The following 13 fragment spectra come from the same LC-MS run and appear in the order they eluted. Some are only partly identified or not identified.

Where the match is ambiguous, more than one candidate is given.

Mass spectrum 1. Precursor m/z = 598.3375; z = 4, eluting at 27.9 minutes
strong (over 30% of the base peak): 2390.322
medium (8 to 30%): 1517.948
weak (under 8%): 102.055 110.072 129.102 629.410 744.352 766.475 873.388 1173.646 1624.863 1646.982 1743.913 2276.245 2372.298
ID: TREVEEEPGLRSLKHNKRVL
Reliability: 60%
Other possibilities: none in contention
Marked peaks:
E immonium	102.055
H immonium	110.072
y5	629.410
b6	744.352
y6	766.475
b7	873.388
y13	1517.948
b14	1624.863
y14	1646.982
b15-H2O	1743.913
prec	2390.322

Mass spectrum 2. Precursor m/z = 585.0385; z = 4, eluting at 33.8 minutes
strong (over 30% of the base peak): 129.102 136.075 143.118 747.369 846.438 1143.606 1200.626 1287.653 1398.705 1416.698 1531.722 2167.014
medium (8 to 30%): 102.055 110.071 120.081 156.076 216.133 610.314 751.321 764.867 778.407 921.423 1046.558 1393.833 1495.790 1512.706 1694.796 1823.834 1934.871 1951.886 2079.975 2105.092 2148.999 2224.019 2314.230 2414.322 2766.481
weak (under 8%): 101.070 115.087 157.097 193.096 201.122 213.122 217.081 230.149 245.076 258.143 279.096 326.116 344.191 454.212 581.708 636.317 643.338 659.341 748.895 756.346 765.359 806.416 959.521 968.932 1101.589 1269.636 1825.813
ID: TVGEKYQDGVYVLHPQC(+57.02)RTS
Reliability: 40%
Other possibilities: none in contention
Marked peaks:
Q immonium	101.070
E immonium	102.055
H immonium	110.071
Y immonium	136.075
b2	201.122
a3	230.149
b3	258.143
b8	921.423
y12	1416.698
y13	1531.722
y17	2079.975

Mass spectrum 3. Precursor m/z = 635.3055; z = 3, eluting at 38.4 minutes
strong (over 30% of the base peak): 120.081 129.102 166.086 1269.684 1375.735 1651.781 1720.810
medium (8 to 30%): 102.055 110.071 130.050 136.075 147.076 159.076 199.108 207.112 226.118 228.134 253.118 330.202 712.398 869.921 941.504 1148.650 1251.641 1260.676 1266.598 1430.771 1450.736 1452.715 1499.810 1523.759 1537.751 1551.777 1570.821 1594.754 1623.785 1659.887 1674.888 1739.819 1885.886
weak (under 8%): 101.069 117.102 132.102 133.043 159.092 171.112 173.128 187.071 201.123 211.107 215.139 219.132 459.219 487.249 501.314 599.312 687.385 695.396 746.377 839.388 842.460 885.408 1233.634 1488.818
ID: VQDKQLC(+57.02)FSRTSSGGSF
Reliability: 99%
Other possibilities: none in contention
Marked peaks:
F immonium	120.081
C(cam) immonium	133.043
y1	166.086
b2-NH3	211.107
b2	228.134
y2	253.118
b5	599.312
b6	712.398
b16 2+	869.921
y9	885.408
b13	1537.751
b14	1594.754
a15	1623.785
b15	1651.781
b16-H2O	1720.810

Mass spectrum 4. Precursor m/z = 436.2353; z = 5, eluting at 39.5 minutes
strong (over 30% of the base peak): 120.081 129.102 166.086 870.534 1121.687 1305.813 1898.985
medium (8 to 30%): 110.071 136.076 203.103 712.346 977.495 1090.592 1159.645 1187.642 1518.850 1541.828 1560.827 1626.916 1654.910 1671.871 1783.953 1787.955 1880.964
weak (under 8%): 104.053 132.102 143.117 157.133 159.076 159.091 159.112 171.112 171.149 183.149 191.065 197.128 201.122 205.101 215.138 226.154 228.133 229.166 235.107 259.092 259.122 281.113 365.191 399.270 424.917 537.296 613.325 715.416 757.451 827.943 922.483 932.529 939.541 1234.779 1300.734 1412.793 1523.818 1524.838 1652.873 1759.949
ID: IGGLHC(+57.02)RPAKPLPKEIEDF
Reliability: 90%
Other possibilities: none in contention
Marked peaks:
H immonium	110.071
F immonium	120.081
a2	143.117
y1	166.086
b2	171.112
b3	228.133
y2	281.113
GGLH internal	365.191
PKEIED internal	712.346
b10	1090.592
a11	1159.645
b11	1187.642
b12	1300.734
a15	1626.916
b15	1654.910

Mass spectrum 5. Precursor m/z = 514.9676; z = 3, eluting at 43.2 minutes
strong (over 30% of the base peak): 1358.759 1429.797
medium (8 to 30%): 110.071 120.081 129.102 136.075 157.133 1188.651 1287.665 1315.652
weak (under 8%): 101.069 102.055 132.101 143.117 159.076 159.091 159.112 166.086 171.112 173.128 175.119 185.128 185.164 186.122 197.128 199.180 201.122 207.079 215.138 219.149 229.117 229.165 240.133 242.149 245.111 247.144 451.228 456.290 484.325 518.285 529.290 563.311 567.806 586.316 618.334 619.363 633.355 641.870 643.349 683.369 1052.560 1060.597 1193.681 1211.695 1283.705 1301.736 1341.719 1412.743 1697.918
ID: IAGLQARNNARVIF
Reliability: 90%
Other possibilities: none in contention
Marked peaks:
Q immonium	101.069
F immonium	120.081
GL-CO internal	143.117
a2	157.133
y1	166.086
GL internal	171.112
b2	185.128
b3	242.149
y10-NH3 2+	586.316
y9	1060.597
y10	1188.651
y11	1301.736
y12	1358.759
y13	1429.797

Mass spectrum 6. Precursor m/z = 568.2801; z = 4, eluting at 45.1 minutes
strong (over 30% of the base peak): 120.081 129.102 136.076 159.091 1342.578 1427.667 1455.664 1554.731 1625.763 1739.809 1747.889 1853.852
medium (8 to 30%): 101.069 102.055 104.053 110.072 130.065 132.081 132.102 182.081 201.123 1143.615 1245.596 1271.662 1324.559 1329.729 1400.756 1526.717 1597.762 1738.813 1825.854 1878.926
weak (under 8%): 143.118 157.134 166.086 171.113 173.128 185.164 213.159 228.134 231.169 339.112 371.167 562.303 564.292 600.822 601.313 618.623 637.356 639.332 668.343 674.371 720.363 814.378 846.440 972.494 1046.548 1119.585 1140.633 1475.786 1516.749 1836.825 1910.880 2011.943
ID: SSGRWRHNC(+57.02)GGSLVANNWVL
Reliability: 90%
Other possibilities: none in contention
Marked peaks:
H immonium	110.072
y1	132.102
VA-CO internal	143.118
W immonium	159.091
VA internal	171.113
SL-CO internal	173.128
SL internal	201.123
y2-H2O	213.159
y2	231.169
b4-NH3	371.167
b17 3+	618.623
b12-H2O	1324.559
b12	1342.578
a13	1427.667
b13	1455.664
b14	1554.731
a15	1597.762
b15	1625.763
b16	1739.809
a17	1825.854
b17-NH3	1836.825
b17	1853.852

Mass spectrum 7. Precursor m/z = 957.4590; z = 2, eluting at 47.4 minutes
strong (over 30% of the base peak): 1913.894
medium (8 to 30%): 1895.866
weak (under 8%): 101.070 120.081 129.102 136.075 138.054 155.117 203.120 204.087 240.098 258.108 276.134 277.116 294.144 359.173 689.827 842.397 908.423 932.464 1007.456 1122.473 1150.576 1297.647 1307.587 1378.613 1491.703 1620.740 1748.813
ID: VMQEEFSRDGKALEQF
Reliability: 99%
Other possibilities: none in contention
Marked peaks:
Q immonium	101.070
F immonium	120.081
a2	203.120
y2-H2O	276.134
y2-NH3	277.116
y2	294.144
b3	359.173
b12 2+	689.827
y14 2+	842.397
b8	1007.456
b9	1122.473
y10	1150.576
y11	1297.647
b11	1307.587
b12	1378.613
b13	1491.703
b14	1620.740
b15	1748.813
prec	1913.894

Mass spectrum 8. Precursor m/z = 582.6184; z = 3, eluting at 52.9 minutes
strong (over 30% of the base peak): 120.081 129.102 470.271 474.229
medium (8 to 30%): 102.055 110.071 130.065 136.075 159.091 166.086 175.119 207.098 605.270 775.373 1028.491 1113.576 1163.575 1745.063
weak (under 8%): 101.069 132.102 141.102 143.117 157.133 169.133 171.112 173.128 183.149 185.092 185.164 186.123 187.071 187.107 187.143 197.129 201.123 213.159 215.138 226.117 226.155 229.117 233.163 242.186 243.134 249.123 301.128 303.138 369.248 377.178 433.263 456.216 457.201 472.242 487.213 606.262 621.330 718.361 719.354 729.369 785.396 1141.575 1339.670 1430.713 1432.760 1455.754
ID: LKNWGEGWGLMPSDR
Reliability: 99%
Other possibilities: none in contention
Marked peaks:
E immonium	102.055
W immonium	159.091
y1	175.119
b2	242.186
GWG internal	301.128
y5 2+	303.138
y3	377.178
y4-H2O	456.216
y4-NH3	457.201
y4	474.229
y5	605.270
y6	718.361
y7	775.373
b7	785.396
b9	1028.491
a10	1113.576
b10	1141.575

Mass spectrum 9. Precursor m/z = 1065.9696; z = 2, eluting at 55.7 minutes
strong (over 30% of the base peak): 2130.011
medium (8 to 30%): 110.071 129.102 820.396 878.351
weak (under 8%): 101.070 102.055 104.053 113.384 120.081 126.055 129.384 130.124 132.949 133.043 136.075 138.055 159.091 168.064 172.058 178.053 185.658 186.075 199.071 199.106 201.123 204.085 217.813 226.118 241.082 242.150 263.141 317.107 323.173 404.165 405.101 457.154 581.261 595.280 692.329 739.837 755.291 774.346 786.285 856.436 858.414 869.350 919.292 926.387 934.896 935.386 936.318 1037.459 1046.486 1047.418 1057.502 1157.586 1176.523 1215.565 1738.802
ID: LNEHTPQPEDDYSNDLML
Reliability: 90%
Other possibilities: none in contention
Marked peaks:
Q immonium	101.070
E immonium	102.055
M immonium	104.053
H immonium	110.071
Y immonium	136.075
y2	263.141
SND internal	317.107
PEDD internal	457.154
b10 2+	581.261
b5	595.280
b6	692.329
b7	820.396
b15-H2O 2+	869.350
b15 2+	878.351
b16-NH3 2+	926.387
b16 2+	934.896
b9	1046.486

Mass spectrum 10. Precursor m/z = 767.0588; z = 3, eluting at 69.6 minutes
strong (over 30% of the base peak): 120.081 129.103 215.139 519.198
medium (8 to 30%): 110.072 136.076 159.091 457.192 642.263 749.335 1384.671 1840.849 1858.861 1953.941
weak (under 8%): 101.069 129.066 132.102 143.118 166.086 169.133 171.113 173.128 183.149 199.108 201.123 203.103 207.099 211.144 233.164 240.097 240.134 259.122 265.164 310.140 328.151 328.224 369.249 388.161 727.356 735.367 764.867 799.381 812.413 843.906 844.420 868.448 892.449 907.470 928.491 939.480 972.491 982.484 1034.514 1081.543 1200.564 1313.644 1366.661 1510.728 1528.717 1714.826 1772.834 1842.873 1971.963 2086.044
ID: PTEEPKLGSTC(+57.02)LASGWGSIIPV
Reliability: 99%
Other possibilities: none in contention
Marked peaks:
W immonium	159.091
a2	171.113
SI-CO internal	173.128
IP-CO internal	183.149
b2	199.108
SI internal	201.123
IP internal	211.144
y2	215.139
b3-H2O	310.140
b3	328.151
y3	328.224
SGWG internal	388.161
b4	457.192
b14-H2O 2+	727.356
b15 2+	764.867
b9	939.480
b20-NH3 2+	1034.514
b11	1200.564
b12	1313.644
b13-H2O	1366.661
b13	1384.671
b15-H2O	1510.728
b15	1528.717
b16	1714.826
b18-H2O	1840.849
b18	1858.861
b19-H2O	1953.941
b19	1971.963

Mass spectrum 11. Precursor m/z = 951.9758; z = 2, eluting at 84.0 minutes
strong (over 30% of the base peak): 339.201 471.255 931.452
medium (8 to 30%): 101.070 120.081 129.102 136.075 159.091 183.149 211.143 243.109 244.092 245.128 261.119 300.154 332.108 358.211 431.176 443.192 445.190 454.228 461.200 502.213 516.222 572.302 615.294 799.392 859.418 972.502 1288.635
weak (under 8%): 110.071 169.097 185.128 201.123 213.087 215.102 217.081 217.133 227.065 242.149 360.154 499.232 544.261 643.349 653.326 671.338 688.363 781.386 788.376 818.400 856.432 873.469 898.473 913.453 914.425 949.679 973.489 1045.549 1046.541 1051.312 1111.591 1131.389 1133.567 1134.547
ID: VDTDIAPFIPDFTPLQN
Reliability: 99%
Other possibilities: none in contention
Marked peaks:
Q immonium	101.070
F immonium	120.081
AP internal	169.097
IP-CO internal	183.149
IA internal	185.128
IP internal	211.143
PD internal	213.087
b2	215.102
DT internal	217.081
PF-CO internal	217.133
LQ internal	242.149
y2-H2O	243.109
y2-NH3	244.092
PF internal	245.128
y2	261.119
DIA internal	300.154
DTD internal	332.108
PLQ internal	339.201
PFI internal	358.211
PDF internal	360.154
b4	431.176
DTDI internal	445.190
y4-NH3	454.228
PDFT internal	461.200
y4	471.255
b5	544.261
y5	572.302
b6	615.294
PDFTPL internal	671.338
b8	859.418
y8-NH3	914.425
y8	931.452
b9	972.502

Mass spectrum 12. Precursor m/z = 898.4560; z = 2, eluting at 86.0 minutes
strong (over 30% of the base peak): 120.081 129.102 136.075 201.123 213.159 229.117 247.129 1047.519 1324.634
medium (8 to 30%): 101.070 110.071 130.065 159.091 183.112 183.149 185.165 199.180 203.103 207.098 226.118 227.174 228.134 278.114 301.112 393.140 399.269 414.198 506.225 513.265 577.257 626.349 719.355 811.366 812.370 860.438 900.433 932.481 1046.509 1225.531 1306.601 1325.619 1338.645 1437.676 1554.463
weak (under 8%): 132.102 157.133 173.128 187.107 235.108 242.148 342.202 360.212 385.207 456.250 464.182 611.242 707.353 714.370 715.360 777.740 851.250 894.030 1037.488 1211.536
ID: IVGDQISFADYNLLDL
Reliability: 99%
Other possibilities: none in contention
Marked peaks:
Q immonium	101.070
F immonium	120.081
y1	132.102
Y immonium	136.075
a2	185.165
b2	213.159
y2-H2O	229.117
y2	247.129
GDQ internal	301.112
y3-H2O	342.202
y3	360.212
b4	385.207
DYN internal	393.140
GDQI internal	414.198
DYNL internal	506.225
b5	513.265
b6	626.349
b10	1046.509
b12-NH3	1306.601

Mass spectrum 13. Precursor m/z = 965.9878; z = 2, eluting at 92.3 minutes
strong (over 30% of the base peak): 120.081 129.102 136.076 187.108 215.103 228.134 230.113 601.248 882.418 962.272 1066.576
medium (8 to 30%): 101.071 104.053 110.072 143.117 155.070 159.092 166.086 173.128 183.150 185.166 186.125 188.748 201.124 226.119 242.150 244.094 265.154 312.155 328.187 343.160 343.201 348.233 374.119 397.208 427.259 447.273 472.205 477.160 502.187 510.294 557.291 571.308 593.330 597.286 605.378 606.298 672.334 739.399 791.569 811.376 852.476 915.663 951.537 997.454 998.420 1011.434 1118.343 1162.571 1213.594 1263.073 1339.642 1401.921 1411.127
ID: VQDEEPLADITQIVDVF
Reliability: 99%
Other possibilities: none in contention
Marked peaks:
Q immonium	101.071
F immonium	120.081
y1	166.086
b2	228.134
y2	265.154
IVD internal	328.187
b3	343.160
DEE internal	374.119
PLAD internal	397.208
b4	472.205
PLADI internal	510.294
b5	601.248
b7	811.376
b8	882.418
b9	997.454
b12	1339.642

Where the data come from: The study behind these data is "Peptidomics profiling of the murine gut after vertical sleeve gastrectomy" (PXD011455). The sample originates from Mus musculus. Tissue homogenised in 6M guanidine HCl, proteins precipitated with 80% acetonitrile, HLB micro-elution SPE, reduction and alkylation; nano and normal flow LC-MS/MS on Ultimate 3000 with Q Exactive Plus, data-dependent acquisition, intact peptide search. Experimental condition: extract: 80% acetonitrile supernatant, HLB solid phase extraction, reduced and alkylated peptides. Digestion protocol: none (no protease).